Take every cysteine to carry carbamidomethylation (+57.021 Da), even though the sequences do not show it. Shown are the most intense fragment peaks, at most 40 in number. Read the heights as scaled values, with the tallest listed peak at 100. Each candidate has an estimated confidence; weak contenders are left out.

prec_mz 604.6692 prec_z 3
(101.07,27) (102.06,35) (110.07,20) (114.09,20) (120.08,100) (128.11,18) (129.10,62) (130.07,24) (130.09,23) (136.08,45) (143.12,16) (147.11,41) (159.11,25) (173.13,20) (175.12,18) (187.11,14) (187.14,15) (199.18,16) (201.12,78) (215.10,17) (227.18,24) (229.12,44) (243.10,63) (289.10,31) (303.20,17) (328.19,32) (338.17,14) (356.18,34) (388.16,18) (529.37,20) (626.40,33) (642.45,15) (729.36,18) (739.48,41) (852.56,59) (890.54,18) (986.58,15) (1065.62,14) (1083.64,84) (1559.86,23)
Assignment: DLVCQLPSEQLLLGVK - 99%
Modified residues: only the fixed ones | Calculated monoisotopic mass: 1810.9863 Da | Explained intensity: 43% | Bond coverage: 8 of 15 | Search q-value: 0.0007 | From protein: URB1 ribosome biosis homolog (URB1, A0A8V0Y8Q5) | Neutral mass: 1810.986 Da
Fragment assignments: y10 at 1083.64, a2 at 201.12, y1-18 at 129.10, b2 at 229.12, y1 at 147.11, imm. E at 102.06, b3 at 328.19, imm. Q at 101.07, y1-17 at 130.09, y5 at 529.37, b6 at 729.36, VCQ internal at 388.16, y3 at 303.20, y6 at 642.45, y9 at 986.58, y10-18 at 1065.62

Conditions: Derived from Gallus gallus. Sample details: material: mitotic chromosome scaffold; silac mix: SMC2 on versus SMC2 off. Digestion was done with trypsin. The experiment used LTQ Orbitrap Velos as its mass spectrometer.